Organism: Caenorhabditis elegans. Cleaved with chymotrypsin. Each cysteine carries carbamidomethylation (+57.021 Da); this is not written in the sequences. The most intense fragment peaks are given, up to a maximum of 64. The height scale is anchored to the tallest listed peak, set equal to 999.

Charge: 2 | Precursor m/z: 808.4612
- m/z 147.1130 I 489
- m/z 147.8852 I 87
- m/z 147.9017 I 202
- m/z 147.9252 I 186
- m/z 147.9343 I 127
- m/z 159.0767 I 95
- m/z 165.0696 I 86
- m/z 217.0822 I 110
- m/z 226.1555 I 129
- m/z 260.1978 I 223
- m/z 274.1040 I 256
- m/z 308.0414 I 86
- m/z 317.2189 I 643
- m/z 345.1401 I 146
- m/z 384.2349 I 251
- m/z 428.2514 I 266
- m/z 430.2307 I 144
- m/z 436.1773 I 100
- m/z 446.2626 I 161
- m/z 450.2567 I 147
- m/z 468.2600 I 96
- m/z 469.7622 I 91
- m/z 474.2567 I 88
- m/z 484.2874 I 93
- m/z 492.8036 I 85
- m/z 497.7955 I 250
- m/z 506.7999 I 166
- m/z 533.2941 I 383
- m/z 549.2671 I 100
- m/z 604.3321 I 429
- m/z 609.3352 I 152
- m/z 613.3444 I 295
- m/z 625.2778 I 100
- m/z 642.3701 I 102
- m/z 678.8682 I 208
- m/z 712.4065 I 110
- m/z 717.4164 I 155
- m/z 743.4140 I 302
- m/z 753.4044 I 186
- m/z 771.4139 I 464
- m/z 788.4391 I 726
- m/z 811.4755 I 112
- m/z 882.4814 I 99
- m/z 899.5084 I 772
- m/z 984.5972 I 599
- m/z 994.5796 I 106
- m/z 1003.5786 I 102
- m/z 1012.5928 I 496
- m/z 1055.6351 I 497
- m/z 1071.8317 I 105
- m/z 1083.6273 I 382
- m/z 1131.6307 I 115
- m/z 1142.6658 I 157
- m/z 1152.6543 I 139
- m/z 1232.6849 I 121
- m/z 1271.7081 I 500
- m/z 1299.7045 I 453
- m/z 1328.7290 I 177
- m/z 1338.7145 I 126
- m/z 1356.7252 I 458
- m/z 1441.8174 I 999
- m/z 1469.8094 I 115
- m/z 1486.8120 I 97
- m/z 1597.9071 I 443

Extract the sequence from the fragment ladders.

The precursor at m/z 808.4612 with charge 2+ has a neutral mass of 1614.908 Da.

With water plus a proton (19.018) as the starting point, the y ladder from the C-terminus reads:
y1 147.1130: +128.0952 = K
y2 260.1978: +113.0848 = L/I
y3 317.2189: +57.0211 = G
y4 446.2626: +129.0437 = E
y5 533.2941: +87.0315 = S
y6 604.3321: +71.0380 = A
y7 717.4164: +113.0843 = L/I
y(n) 1003.5786: +286.1622 = a stretch that the mass alone does not identify
y(n) 1131.6307: +128.0521 = Q
y(n) 1232.6849: +101.0542 = T
Subtracting the last y ion from MH+: 383.23 = a stretch that the mass alone does not identify

In the b series, reading runs from the N-terminus and begins at a proton (1.007):
b(n) 384.2349: +383.2276 = a stretch that the mass alone does not identify
b(n) 613.3444: +229.1095 = a gap that could be Q + T
b(n) 771.4139: +158.0695 = a gap that could be A + S, or G + T
b(n) 899.5084: +128.0945 = K
b(n) 1012.5928: +113.0844 = L/I
b(n) 1083.6273: +71.0345 = A
b(n) 1299.7045: +216.0772 = a gap that could be D + T, or E + S
b(n) 1356.7252: +57.0207 = G
b(n) 1469.8094: +113.0842 = L/I
MH+ less water exceeds the last b ion by 128.10, corresponding to K

These steps get as far as {383.2276}TQ{158.0695}KLASEGLK, leaving the gaps open. Read L as L or I.

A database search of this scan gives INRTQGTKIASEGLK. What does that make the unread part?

INR accounts for the 383.2276 gap (calc. 383.228).
GT accounts for the 158.0695 gap (calc. 158.069).
Whole peptide: calculated 1614.905 Da, measured 1614.908.

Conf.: almost certain
Interpreted peaks: 147.1130 = y1, 159.0767 = internal GT, 217.0822 = internal SE, 260.1978 = y2, 274.1040 = internal SEG, 317.2189 = y3, 345.1401 = internal ASEG, 384.2349 = b3, 428.2514 = y4-H2O, 446.2626 = y4, 450.2567 = b8^2, 468.2600 = b4-NH3, 497.7955 = b9-H2O^2, 506.7999 = b9^2, 533.2941 = y5, 604.3321 = y6, 613.3444 = b5, 678.8682 = b13^2, 717.4164 = y7, 743.4140 = a7, 753.4044 = b7-H2O, 771.4139 = b7, 882.4814 = b8-NH3, 899.5084 = b8, 984.5972 = a9, 994.5796 = b9-H2O, 1003.5786 = y10, 1012.5928 = b9, 1055.6351 = a10, 1083.6273 = b10, 1131.6307 = y11, 1152.6543 = b11-H2O, 1232.6849 = y12, 1271.7081 = a12, 1299.7045 = b12, 1328.7290 = a13, 1338.7145 = b13-H2O, 1356.7252 = b13, 1441.8174 = a14, 1469.8094 = b14